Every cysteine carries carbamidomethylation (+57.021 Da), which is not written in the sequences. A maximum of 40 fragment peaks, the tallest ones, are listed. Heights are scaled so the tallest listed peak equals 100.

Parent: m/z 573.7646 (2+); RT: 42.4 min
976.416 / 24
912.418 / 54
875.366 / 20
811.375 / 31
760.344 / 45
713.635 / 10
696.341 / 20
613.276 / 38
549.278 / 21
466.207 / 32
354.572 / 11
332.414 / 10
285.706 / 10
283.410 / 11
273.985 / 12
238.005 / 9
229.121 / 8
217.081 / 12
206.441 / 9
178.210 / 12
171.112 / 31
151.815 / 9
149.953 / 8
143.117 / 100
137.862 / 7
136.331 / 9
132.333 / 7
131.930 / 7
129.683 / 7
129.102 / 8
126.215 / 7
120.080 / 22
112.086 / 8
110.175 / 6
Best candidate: GITDFFM(+15.99)SGR
Reliability: 99%
PTMs: oxidation on M7; Molecular formula: C50H75N13O16S; Calculated monoisotopic mass: 1145.5175 Da; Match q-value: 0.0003; Species: Flavobacterium johnsoniae; Observed mass: 1145.515 Da; Order not shown by the fragments: G1-I2, M7-R10
Assigned peaks:
a2	143.117
y8-CH4SO	912.418
y6	760.344
y5	613.276
y4	466.207
y7-CH4SO	811.375
b2	171.112
y8	976.416
immonium F	120.080
y5-CH4SO	549.278
y6-CH4SO	696.341
y7	875.366
int TD	217.081
immonium R-NH3	112.086

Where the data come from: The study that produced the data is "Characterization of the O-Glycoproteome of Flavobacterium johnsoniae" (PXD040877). The specimen is from Flavobacterium johnsoniae UW101. The study characterises the O-glycoproteome of the gliding Bacteroidota bacterium Flavobacterium johnsoniae, identifying glycosylation sites and the major glycan structure. Cells were fractionated into membrane (cell envelope), soluble and culture fluid fractions. Each fraction was separated by SDS-PAGE into 12 bands and analysed. Conditions of this sample: strain: UW101; extract: SDS-PAGE gel bands, trypsin digest. Proteins were proteolysed with trypsin. Data were collected on Orbitrap Fusion Lumos.